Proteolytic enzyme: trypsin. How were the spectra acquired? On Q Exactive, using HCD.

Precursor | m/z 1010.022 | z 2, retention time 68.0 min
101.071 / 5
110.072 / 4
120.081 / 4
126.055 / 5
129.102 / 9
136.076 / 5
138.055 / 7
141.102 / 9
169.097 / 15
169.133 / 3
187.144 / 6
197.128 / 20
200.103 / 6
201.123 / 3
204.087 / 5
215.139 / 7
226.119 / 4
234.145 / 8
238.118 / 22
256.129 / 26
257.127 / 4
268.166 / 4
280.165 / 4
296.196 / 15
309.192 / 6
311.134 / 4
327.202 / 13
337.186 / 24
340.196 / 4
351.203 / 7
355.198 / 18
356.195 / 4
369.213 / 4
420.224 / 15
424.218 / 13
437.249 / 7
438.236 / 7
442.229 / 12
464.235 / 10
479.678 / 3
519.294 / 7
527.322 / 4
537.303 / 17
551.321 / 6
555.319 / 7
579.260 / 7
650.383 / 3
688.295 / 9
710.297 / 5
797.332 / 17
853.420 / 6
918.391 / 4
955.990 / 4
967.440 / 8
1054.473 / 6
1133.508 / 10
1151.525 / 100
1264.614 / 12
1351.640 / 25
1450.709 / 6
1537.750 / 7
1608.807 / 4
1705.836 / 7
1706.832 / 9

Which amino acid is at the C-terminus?
That is lysine (K).

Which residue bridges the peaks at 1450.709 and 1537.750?
Delta = 87.041; match: serine (S) (residue mass 87.032).

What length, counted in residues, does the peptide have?
Residue count: 20.

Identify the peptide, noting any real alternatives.
LTVPASVSLPSGISMDTESK
Posterior probability: 99%

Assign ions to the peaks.
129.10 y1-H2O
141.10 int PA-CO
169.10 int PA
187.14 a2
197.13 b2-H2O
201.12 int TV
215.14 b2
234.15 y2
238.12 int PAS-H2O
256.13 int PAS
268.17 int VPA
296.20 b3-H2O
355.20 int VPAS
369.21 int TVPA
442.23 int PASVS
464.24 y4
551.32 b6-H2O
579.26 y5
650.38 b7-H2O
710.30 y6
797.33 y7
853.42 y17++
967.44 y9
1054.47 y10
1133.51 y11-H2O
1151.53 y11
1264.61 y12
1351.64 y13
1450.71 y14
1537.75 y15
1705.84 y17
1706.83 y17 isotope